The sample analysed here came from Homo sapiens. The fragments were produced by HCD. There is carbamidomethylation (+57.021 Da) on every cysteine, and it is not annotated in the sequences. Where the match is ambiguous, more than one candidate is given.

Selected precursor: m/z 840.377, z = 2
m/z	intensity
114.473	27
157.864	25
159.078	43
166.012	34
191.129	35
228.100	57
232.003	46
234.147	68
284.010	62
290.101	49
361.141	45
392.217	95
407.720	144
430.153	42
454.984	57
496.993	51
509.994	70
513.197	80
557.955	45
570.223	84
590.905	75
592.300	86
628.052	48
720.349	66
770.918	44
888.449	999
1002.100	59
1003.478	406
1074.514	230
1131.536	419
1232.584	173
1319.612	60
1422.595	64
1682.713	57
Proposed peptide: ASSDSTGADPAQEAGTSK
Posterior probability: 0.99
Modifications: none
Molecular formula: C65H106N20O32
Calculated mass: 1678.7282 Da
Intensity explained: 69%
Bonds covered: 10 of 17
Source protein: Extracellular glycoprotein lacritin (LACRT, Q9GZZ8)
Residues: 22-39
Species: Homo sapiens
Neutral mass: 1678.739 Da
Order not fixed by the main ion series: A1-S2, S3-D4, P10-Q12, E13-A14, G15-T16, S17-K18
Assignments: [(159.078, "b2"), (228.100, "b3-H2O"), (234.147, "y2"), (290.101, "int SSD"), (361.141, "b4"), (392.217, "y4"), (592.300, "y6"), (888.449, "y9"), (1003.478, "y10"), (1074.514, "y11"), (1131.536, "y12"), (1232.584, "y13"), (1319.612, "y14")]